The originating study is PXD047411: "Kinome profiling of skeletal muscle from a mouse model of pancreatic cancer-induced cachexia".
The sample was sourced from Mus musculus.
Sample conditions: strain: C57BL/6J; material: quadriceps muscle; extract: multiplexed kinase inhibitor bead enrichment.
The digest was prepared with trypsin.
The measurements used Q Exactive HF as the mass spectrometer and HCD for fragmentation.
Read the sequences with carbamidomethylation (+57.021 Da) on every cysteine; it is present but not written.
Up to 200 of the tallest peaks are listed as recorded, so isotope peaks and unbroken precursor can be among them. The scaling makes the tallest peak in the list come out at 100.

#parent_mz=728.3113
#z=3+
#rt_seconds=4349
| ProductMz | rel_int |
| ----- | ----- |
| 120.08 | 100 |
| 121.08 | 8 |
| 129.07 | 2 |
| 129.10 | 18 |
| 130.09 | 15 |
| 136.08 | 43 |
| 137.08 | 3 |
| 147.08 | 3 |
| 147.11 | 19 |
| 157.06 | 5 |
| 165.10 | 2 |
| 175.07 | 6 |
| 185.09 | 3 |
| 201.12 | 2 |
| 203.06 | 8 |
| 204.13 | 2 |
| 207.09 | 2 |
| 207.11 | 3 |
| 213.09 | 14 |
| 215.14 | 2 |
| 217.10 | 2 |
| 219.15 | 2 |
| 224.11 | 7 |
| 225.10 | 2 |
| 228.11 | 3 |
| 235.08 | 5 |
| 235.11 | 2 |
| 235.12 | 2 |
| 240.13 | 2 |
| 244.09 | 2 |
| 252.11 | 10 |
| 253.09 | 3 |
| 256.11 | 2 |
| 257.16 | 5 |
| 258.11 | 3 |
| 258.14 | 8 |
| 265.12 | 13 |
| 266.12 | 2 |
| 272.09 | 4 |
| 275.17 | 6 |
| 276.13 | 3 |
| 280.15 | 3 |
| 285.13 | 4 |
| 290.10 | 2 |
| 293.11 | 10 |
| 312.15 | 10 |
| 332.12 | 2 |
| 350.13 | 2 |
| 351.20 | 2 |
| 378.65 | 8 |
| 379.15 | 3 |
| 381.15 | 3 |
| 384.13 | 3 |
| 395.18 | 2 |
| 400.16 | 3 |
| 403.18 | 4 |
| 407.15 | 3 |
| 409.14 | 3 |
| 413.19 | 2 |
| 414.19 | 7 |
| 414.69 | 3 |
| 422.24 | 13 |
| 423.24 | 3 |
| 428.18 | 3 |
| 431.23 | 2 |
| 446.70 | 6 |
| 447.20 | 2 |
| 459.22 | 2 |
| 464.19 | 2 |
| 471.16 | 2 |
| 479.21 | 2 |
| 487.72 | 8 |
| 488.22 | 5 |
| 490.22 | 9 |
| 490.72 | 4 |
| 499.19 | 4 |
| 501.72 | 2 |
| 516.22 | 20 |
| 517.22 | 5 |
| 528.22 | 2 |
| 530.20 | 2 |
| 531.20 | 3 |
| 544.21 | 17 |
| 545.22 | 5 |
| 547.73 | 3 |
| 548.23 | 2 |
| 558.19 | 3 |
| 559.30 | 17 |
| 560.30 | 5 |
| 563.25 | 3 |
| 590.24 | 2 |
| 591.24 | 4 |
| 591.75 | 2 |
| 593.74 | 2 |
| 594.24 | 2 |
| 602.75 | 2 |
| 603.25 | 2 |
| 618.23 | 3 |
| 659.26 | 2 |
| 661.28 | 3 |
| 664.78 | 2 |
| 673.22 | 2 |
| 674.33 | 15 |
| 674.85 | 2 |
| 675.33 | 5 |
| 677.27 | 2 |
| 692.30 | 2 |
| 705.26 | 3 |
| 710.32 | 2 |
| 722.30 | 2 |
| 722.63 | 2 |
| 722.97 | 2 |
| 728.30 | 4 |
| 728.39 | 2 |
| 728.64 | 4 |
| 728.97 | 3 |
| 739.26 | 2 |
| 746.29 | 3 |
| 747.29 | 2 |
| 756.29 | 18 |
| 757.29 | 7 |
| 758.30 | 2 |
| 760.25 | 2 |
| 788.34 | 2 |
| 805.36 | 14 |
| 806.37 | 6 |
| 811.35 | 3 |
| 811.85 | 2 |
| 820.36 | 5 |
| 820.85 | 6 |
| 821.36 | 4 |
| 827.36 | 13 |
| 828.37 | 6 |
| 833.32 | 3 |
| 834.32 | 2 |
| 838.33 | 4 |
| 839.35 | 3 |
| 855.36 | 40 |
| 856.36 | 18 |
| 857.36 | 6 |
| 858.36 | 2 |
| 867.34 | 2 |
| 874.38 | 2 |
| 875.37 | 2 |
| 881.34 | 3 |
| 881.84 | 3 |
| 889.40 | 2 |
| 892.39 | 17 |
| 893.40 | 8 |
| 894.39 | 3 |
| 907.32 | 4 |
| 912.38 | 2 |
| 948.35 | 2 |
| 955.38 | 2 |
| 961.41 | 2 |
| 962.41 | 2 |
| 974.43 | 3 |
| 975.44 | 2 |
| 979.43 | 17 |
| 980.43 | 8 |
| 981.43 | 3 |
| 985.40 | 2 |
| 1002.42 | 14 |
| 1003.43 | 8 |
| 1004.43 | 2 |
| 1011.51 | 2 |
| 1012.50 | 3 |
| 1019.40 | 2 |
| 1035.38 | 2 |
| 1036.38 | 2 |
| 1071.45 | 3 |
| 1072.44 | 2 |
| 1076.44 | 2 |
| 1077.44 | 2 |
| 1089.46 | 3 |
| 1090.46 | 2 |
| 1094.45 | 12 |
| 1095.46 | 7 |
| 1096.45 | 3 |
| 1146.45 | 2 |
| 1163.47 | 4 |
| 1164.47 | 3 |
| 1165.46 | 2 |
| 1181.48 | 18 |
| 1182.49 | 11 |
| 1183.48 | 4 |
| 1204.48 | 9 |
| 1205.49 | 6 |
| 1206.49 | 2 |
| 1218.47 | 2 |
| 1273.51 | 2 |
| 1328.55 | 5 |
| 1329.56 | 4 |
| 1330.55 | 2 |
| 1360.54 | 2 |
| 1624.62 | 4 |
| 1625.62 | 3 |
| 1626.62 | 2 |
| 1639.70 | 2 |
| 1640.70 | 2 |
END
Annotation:
147.11 y1 +K
275.17 y2 +Q
422.24 y3 +F
559.30 y4 +H
280.15 y4 2+
674.33 y5 +D
805.36 y6 +M
403.18 y6 2+
892.39 y7 +S
446.70 y7 2+
979.43 y8 +S
490.22 y8 2+
1094.45 y9 +D
547.73 y9 2+
1181.48 y10 +S
591.24 y10 2+
1328.55 y11 +F
664.78 y11 2+
1639.70 y14 +PDV
293.11 b2 +YE
407.15 b3 +N
544.21 b4 +H
756.29 b6 +PD
378.65 b6 2+
855.36 b7 +V
428.18 b7 2+
1002.42 b8 +F
501.72 b8 2+
1089.46 b9 +S
1204.48 b10 +D
602.75 b10 2+
1624.62 b14
881.34 b15 2+ +H
129.10 y1-H2O
130.09 y1-NH3
257.16 y2-H2O
258.14 y2-NH3
788.34 y6-NH3
874.38 y7-H2O
875.37 y7-NH3
961.41 y8-H2O
1076.44 y9-H2O
1163.47 y10-H2O
811.35 y14-H2O 2+
739.26 b6-NH3
838.33 b7-NH3
985.40 b8-NH3
1071.45 b9-H2O
593.74 b10-H2O 2+
1273.51 b11-H2O
1360.54 b12-H2O
746.29 b13-H2O 2+
265.12 a2
516.22 a4
827.36 a7
974.43 a8
722.30 p-H2O 3+
728.30 p 3+
147.08 SS-CO internal
157.06 SS-H2O internal
175.07 SS internal
185.09 PD-CO internal
203.06 SD internal
207.11 FS-CO internal
213.09 PD internal
217.10 FS-H2O internal
224.11 NH-CO internal
225.10 DH-CO internal
235.11 FS internal
235.12 HP internal
244.09 EN internal
252.11 NH internal
253.09 DH internal
272.09 SDS-H2O internal
276.13 FQ internal
285.13 HF internal
290.10 SDS internal
312.15 PDV internal
332.12 FSD-H2O internal
350.13 FSD internal
381.15 ENH internal
384.13 MDH internal
400.16 DHF internal
413.19 HFQ internal
459.22 PDVF internal
464.19 NHPD internal
471.16 SMDH internal
528.22 DHFQ internal
531.20 MDHF internal
661.28 PDVFSD internal
120.08 immonium F
136.08 immonium Y
121.08 immonium F isotope
137.08 immonium Y isotope
266.12 a2 isotope
379.15 b6 2+ isotope
423.24 y3 isotope
447.20 y7 2+ isotope
490.72 y8 2+ isotope
517.22 a4 isotope
545.22 b4 isotope
548.23 y9 2+ isotope
560.30 y4 isotope
591.75 y10 2+ isotope
594.24 b10-H2O 2+ isotope
603.25 b10 2+ isotope
675.33 y5 isotope
722.63 p-H2O 3+ isotope
722.97 p-H2O 3+ 2nd isotope
728.64 p 3+ isotope
728.97 p 3+ 2nd isotope
757.29 b6 isotope
758.30 b6 2nd isotope
806.37 y6 isotope
811.85 y14-H2O 2+ isotope
828.37 a7 isotope
856.36 b7 isotope
857.36 b7 2nd isotope
858.36 b7 3rd isotope
881.84 b15 2+ isotope
893.40 y7 isotope
894.39 y7 2nd isotope
975.44 a8 isotope
980.43 y8 isotope
981.43 y8 2nd isotope
1003.43 b8 isotope
1004.43 b8 2nd isotope
1077.44 y9-H2O isotope
1090.46 b9 isotope
1095.46 y9 isotope
1096.45 y9 2nd isotope
1182.49 y10 isotope
1183.48 y10 2nd isotope
1205.49 b10 isotope
1206.49 b10 2nd isotope
1329.56 y11 isotope
1330.55 y11 2nd isotope
1625.62 b14 isotope
1626.62 b14 2nd isotope
1640.70 y14 isotope
Peptide call: YENHPDVFSDSSMDHFQK
ID confidence: fairly high, 90%
Formula: C95H131N25O33S | Monoisotopic mass: 2181.9062 Da | Precursor mass error: +2.7 ppm | Share of listed intensity explained: 85% | Bonds covered: 15 of 17 | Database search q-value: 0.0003 | From protein: Myozenin-1 (Myoz1, Q9JK37) | Location: 72-89 | Measured neutral mass: 2181.912 Da | Order taken from the database: Y1-E2, P5-D6